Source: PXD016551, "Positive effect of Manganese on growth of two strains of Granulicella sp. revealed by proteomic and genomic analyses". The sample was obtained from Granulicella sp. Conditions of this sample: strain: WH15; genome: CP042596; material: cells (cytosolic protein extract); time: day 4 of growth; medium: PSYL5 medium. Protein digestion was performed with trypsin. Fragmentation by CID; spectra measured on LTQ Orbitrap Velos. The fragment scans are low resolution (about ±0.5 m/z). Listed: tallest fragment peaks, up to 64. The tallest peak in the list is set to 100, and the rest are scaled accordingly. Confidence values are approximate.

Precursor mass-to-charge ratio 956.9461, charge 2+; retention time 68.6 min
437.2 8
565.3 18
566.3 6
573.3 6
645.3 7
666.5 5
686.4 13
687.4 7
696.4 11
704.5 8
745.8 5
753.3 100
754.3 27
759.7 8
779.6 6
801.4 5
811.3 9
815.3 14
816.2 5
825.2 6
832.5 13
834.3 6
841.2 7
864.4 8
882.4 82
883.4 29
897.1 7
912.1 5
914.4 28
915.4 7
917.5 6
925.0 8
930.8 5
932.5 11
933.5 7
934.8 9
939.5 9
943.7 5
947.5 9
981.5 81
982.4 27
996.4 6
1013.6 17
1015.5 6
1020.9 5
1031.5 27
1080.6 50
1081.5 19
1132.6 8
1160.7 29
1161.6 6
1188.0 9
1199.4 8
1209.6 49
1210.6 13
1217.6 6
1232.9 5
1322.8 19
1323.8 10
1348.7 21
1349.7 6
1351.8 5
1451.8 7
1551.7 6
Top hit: unknown